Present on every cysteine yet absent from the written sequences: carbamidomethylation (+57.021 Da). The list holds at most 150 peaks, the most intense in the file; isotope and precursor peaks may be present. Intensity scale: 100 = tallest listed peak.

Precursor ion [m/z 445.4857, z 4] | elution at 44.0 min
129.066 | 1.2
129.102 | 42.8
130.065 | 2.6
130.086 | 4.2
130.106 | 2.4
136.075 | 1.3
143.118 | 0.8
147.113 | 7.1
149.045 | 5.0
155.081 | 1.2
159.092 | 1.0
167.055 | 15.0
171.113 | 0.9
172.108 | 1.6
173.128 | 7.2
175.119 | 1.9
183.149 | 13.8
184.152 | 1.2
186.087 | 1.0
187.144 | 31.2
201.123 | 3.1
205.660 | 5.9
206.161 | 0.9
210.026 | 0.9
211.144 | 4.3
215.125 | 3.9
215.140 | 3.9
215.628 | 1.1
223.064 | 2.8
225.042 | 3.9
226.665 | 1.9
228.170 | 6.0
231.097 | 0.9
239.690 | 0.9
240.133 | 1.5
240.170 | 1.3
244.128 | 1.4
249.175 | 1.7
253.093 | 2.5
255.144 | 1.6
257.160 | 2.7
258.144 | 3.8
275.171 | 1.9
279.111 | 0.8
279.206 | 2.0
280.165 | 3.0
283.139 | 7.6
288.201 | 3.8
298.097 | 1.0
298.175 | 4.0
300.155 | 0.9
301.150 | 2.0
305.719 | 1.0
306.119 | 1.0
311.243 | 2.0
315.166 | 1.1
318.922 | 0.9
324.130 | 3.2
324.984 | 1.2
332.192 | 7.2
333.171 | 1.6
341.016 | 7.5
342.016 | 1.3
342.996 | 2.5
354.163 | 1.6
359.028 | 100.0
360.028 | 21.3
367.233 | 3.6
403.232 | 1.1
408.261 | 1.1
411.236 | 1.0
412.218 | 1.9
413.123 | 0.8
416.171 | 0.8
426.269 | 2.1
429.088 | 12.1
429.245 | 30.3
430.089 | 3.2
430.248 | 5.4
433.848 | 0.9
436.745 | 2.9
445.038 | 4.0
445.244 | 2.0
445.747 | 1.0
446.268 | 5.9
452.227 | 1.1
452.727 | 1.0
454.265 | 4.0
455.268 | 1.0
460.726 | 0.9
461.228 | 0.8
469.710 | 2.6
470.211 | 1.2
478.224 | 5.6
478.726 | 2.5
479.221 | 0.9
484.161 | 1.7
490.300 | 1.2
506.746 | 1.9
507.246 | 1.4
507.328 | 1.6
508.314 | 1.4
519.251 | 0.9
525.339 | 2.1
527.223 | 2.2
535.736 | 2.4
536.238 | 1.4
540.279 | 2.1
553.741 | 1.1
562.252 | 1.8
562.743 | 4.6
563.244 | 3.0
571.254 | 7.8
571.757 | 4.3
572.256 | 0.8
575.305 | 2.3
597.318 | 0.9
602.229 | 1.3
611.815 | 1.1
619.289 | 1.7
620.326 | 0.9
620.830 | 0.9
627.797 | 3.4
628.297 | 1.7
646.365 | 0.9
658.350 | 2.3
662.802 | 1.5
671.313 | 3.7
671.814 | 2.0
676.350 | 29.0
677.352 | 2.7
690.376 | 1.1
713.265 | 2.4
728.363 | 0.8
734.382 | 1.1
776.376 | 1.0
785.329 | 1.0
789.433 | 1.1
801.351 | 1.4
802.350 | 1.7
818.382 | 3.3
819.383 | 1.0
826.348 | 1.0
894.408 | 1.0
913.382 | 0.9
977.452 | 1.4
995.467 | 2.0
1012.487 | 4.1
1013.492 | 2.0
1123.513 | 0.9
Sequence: VKPISLADHCTQPGQK (confidence 0.99)
PTMs: only the fixed ones; Molecular formula: C76H127N23O24S; Calculated monoisotopic mass: 1777.9145 Da; Mass error: -0.5 ppm; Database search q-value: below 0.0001; Source protein: Kallikrein-8 (KLK8, O60259); Position in protein: 136-151; Measured neutral mass: 1777.914 Da; Order taken from the database: V1-K2, P3-I4
Fragment assignments: 129.10: y1-18, 429.25: y4, 571.25: y10^2, 283.14: QPG internal, 332.19: y3, 147.11: y1, 228.17: b2, 478.22: y8^2, 430.25: y4 iso1, 562.74: y10-17^2, 571.76: y10^2 iso1, 211.14: b2-17, 130.09: y1-17, 298.18: PIS internal, 215.13: y4^2, 258.14: y2-17, 671.31: y12^2, 627.80: y11^2, 818.38: y7, 324.13: ADH internal, 563.24: y10-17^2 iso1, 280.17: PIS-18 internal, 257.16: y2-18, 469.71: y8-17^2, 478.73: y8^2 iso1, 535.74: y9^2, 130.11: y1-18 iso1, 658.35: y6, 527.22: y9-17^2, 426.27: KPIS internal, 540.28: y5-17, 525.34: b5, 671.81: y12^2 iso1, 275.17: y2, 412.22: y4-17, 562.25: y10-18^2, 628.30: y11^2 iso1, 484.16: ADHC internal, 619.29: y11-17^2, 507.33: b5-18, 662.80: y12-17^2, 508.31: b5-17, 801.35: y7-17, 536.24: y9^2 iso1, 470.21: y8-17^2 iso1, 215.63: y4^2 iso1, 315.17: y3-17, 611.82: b11^2, 819.38: y7 iso1, 411.24: y4-18, 776.38: y14^2, 597.32: PISLAD internal, 300.16: LAD internal, 413.12: DHC internal, 572.26: y10^2 iso2

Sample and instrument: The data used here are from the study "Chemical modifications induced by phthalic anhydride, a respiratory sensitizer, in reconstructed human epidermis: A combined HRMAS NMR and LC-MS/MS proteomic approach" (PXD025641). Derived from Homo sapiens. Sample details: material: reconstructed human epidermis. The digestion used trypsin. The instrument in this experiment was Q Exactive HF.